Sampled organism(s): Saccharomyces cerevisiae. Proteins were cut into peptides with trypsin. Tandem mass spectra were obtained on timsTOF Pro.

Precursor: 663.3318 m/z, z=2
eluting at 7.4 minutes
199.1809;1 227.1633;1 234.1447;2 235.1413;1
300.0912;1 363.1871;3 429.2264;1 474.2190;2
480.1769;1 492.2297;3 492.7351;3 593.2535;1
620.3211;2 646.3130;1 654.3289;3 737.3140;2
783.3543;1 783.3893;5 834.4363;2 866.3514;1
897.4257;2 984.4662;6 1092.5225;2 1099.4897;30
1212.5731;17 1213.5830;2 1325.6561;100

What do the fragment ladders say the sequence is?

Neutral mass 1324.649 Da (precursor m/z 663.3318, 2+).

y ions, from the C-terminus, starting at water plus a proton (19.018):
y2 234.1447: +215.1269 = maybe K + S; order not shown
y3 363.1871: +129.0424 = E
y4 492.2297: +129.0426 = E
y5 620.3211: +128.0914 = K
y6 783.3893: +163.0682 = Y
y7 897.4257: +114.0364 = N
y8 984.4662: +87.0405 = S
y9 1099.4897: +115.0235 = D
y10 1212.5731: +113.0834 = L/I
Going from the last y ion to the whole peptide (MH+): 113.08 = L/I

b ladder, read from the N-terminal end, beginning with a proton (1.007):
b 834.4363: +833.4290 = residues not identified by this step
b 1092.5225: +258.0862 = a gap consistent with E + E
End of the b ladder to MH+ - H2O: 215.12 = maybe K + S; order not shown

These steps get as far as LLDSNYKEE[gap 215.1269], leaving the gaps open. Leu and Ile weigh the same, so both are written L.

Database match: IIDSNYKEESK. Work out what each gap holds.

215.1269: SK, 215.127 by calculation
Calculated mass 1324.651 Da; observed 1324.649 Da.

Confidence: secure
Peak assignments: [(234.14, "y(2)"), (363.19, "y(3)"), (492.23, "y(4)"), (620.32, "y(5)"), (783.39, "y(6)"), (897.43, "y(7)"), (984.47, "y(8)"), (492.74, "y(8)^2"), (1099.49, "y(9)"), (1212.57, "y(10)"), (834.44, "b(7)"), (1092.52, "b(9)"), (474.22, "y(4)-18"), (199.18, "a(2)"), (654.33, "parent-18^2"), (1325.66, "parent"), (1213.58, "y(10) M+1")]